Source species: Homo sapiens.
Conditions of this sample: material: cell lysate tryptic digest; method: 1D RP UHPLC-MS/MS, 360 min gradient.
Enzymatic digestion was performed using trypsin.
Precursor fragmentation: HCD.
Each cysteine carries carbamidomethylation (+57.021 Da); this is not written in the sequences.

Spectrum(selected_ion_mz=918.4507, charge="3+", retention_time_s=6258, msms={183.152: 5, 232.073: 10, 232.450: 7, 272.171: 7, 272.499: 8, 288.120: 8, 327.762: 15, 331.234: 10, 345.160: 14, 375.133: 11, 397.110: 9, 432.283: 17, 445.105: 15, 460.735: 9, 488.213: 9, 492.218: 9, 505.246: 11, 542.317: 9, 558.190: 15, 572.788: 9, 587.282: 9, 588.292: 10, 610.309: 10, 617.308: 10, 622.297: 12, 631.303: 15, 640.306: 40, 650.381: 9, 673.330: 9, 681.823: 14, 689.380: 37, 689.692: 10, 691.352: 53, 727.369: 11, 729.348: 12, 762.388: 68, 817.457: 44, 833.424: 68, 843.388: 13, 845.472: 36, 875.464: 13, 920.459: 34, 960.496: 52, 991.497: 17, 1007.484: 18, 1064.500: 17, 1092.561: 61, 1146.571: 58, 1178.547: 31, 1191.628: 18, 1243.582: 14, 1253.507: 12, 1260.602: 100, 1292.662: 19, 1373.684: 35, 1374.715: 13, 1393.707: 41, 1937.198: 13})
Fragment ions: 331.234 y3; 432.283 y4; 460.735 b9++; 505.246 b4; 622.297 y12-NH3++; 631.303 b13-H2O++; 640.306 b13++; 673.330 b6-H2O; 681.823 b14-H2O++; 689.380 y6; 691.352 b6; 729.348 y14-NH3++; 762.388 b7; 833.424 b8; 845.472 y8; 920.459 b9; 960.496 y9; 1007.484 b10; 1064.500 b11; 1146.571 y11; 1178.547 b12; 1243.582 y12-NH3; 1260.602 y12; 1373.684 y13
Leading candidate: RNFSSVAASSGNTTLNGEDGVEQTAIK
Match probability: 99%
Alternative assignments: nothing close
Precursor error: +1.4 ppm
Matched intensity: 61%
Bonds covered: 17 of 26
From protein: Zinc finger MIZ domain-containing protein 1 (ZMIZ1, Q9ULJ6)
Residues: 711-737
Stretches of unproven order: R1-S4, S5-V6, G17-E18, G20-V21, E22-Q23, A25-K27